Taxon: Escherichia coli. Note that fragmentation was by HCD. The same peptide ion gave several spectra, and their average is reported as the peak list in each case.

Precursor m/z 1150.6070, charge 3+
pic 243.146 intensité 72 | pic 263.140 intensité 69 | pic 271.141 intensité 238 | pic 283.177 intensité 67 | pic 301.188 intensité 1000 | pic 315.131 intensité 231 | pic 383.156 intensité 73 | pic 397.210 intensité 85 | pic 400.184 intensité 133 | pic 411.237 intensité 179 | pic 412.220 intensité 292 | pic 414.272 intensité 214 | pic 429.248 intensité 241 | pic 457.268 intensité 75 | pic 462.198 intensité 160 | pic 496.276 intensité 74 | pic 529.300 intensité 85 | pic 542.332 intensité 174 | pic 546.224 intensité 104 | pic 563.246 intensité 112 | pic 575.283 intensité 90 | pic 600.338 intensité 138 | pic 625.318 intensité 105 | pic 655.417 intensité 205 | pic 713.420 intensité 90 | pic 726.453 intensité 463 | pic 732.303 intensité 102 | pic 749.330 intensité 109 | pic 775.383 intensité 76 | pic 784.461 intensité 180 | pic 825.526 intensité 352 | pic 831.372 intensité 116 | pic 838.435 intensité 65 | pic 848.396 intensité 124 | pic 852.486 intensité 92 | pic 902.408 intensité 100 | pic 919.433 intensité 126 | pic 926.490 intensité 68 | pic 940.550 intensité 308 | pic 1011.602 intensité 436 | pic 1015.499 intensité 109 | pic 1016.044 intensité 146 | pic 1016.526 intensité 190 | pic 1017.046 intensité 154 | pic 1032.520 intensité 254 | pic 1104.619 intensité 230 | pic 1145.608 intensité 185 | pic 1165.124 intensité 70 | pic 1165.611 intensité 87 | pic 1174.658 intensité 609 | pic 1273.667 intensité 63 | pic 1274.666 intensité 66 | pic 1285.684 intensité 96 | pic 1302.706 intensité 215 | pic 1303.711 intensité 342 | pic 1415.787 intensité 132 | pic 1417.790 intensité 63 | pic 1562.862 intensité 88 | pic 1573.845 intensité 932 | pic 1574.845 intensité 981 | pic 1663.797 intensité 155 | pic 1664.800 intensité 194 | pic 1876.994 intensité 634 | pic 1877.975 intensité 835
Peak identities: 414.272 (y4) | 529.300 (y5 +D) | 600.338 (y6 +A) | 713.420 (y7 +I) | 784.461 (y8 +A) | 940.550 (y10 +GV) | 1174.658 (y12 +AY) | 1302.706 (y13 +Q) | 1415.787 (y14 +L) | 1562.862 (y15 +F) | 1876.994 (y18 +NAE) | 1017.046 (y19++ +R) | 315.131 (b4) | 1573.845 (b15) | 1285.684 (y13-NH3) | 462.198 (int. NAEF) | 1303.711 (y13 isotope) | 1574.845 (b15 isotope) | 1877.975 (y18 isotope)
Likeliest peptide: GAEGLNNVITLSTFRNAEFLQAYGVAIADGPLK
Match confidence: 0.90
Not ruled out: none
Molecular formula: C155H245N41O48
Calculated monoisotopic mass: 3448.7991 Da
Explained intensity: 46%
Taxon: Escherichia coli
Order not fixed by the main ion series: G1-G4, L5-F14, N16-E18, A22-Y23, G24-V25, G30-K33